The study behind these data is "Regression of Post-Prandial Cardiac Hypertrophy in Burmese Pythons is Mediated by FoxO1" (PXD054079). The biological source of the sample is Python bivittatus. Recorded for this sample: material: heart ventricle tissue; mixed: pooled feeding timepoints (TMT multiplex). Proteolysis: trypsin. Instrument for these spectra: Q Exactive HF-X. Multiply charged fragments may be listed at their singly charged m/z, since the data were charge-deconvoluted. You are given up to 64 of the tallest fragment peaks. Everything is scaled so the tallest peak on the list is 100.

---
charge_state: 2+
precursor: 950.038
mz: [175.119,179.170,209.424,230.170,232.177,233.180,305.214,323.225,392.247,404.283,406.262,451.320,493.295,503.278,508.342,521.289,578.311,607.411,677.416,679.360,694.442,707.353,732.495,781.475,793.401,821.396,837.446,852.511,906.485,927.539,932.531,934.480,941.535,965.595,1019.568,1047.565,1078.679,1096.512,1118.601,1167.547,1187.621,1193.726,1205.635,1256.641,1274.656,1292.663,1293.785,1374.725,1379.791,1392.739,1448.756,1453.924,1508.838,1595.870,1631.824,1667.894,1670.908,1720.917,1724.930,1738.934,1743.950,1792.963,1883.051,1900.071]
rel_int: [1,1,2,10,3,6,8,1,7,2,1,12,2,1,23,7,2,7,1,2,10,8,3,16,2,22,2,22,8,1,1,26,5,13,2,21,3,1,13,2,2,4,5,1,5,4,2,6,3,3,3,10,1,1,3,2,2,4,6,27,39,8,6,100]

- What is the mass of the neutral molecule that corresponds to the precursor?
  With 1.00728 as the proton mass, (m/z − 1.00728) × 2 = 1898.061 Da.

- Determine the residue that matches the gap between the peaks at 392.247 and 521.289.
  They sit 129.042 apart, and that matches glutamate (E) (residue mass 129.043).

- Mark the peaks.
  y1 +K[TMTpro] = 451.320, y2 +G = 508.342, y3 +V = 607.411, y4 +S = 694.442, y5 +S = 781.475, y6 +A = 852.511, y7 +I = 965.595, y8 +I = 1078.679, b1 +[TMTpro]-S = 392.247, b2 +E = 521.289, b3 +G = 578.311, b4 +E = 707.353, b5 +N = 821.396, b6 +I = 934.480, b7 +I = 1047.565, b8 +A = 1118.601, b9 +S = 1205.635, b10 +S = 1292.663, b12 +VG = 1448.756, y4-NH3 = 677.416, b2-H2O = 503.278, b9-H2O = 1187.621, b10-H2O = 1274.656, a2 = 493.295, a4 = 679.360, a5 = 793.401, a6 = 906.485, a7 = 1019.568, intact tag = 305.214

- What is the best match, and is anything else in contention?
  {"[TMTpro]-SEGENIIASSVGK[TMTpro]": "confident"}

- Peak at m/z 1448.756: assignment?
  The peak at m/z 1448.756 is the ion b12, which here means the first 12 residues (SEGENIIASSVG), charge 1+.

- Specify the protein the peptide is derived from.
  Coatomer subunit delta (ARCN1, A0A9F2KUM3), residues 221 to 233.

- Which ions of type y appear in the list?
  y1, y2, y3, y4, y5, y6, y7 and y8.

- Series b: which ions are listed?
  b1, b2, b3, b4, b5, b6, b7, b8, b9, b10 and b12.